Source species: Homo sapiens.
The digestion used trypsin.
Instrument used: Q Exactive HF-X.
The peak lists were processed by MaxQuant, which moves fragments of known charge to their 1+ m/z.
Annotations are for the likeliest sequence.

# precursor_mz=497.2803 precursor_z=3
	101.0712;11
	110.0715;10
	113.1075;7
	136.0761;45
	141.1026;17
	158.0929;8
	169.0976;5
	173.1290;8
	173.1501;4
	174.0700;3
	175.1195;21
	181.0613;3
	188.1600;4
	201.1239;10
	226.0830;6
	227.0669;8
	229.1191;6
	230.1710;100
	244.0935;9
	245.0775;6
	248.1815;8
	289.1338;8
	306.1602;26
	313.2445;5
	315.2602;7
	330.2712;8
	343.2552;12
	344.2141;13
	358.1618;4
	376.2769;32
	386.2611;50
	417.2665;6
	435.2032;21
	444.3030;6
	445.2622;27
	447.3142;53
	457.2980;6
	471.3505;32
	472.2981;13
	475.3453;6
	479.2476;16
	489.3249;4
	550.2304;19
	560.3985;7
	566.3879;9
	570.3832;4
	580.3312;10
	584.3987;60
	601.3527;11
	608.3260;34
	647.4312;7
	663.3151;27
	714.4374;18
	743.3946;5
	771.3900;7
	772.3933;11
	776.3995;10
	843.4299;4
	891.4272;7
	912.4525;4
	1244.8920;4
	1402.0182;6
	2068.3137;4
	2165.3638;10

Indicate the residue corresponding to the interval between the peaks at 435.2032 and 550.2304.
The residue mass of aspartate (D) is 115.0269, which matches the gap of 115.0272.

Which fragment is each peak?
101.0712 (immonium Q), 158.0929 (y1-NH3), 175.1195 (y1), 230.1710 (cleaved tag), 289.1338 (y2-NH3), 306.1602 (y2), 358.1618 (int LDE), 435.2032 (y3), 471.3505 (b2), 550.2304 (y4), 601.3527 (int K[TMT6plex]QD), 663.3151 (y5), 714.4374 (b4), 776.3995 (y6), 891.4272 (y7)

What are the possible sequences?
LK[TMT6plex]QDILDEMR, 99%

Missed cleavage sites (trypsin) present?
Missed cleavages: 1; C-terminal to K2.

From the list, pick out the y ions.
y1, y2, y3, y4, y5, y6 and y7.